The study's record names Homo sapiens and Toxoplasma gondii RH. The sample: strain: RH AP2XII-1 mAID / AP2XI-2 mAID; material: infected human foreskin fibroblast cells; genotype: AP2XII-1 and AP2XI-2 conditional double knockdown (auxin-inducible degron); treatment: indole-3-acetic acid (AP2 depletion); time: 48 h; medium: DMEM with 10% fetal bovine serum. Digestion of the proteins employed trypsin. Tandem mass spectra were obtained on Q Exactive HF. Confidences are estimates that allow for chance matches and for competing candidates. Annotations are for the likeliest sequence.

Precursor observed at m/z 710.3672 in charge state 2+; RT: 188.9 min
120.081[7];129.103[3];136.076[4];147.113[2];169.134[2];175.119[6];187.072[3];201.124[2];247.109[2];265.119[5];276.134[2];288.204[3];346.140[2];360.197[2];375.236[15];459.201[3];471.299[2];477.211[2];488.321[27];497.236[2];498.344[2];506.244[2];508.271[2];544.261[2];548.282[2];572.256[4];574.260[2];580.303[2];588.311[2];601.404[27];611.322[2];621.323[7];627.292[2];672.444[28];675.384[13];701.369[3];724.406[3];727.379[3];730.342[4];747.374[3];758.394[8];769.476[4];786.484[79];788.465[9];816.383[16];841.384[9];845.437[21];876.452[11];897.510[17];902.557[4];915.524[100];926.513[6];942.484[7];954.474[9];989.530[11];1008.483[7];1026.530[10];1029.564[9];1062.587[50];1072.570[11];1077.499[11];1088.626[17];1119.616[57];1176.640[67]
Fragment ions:
y1	175.119
y2	288.204
y3	375.236
y4	488.321
y5	601.404
y6	672.444
y7	786.484
y8	915.524
y9	1062.587
y10	1119.616
y11	1176.640
y4-NH3	471.299
y8-H2O	897.510
y11-NH3++	580.303
precursor-H2O++	701.369
internal GE	187.072
internal LS	201.124
F immonium	120.081
Leading candidate: GGEGGFENAILSLR
P(correct): 0.99
PTMs: none; Formula: C61H98N18O21; Calculated monoisotopic mass: 1418.7154 Da; Error: +3.1 ppm; Bonds covered: 11 of 13; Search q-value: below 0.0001; Protein match: WD domain, G-beta repeat-containing protein (BN1205_076880, B9QBS0); Stretches of unproven order: G1-E3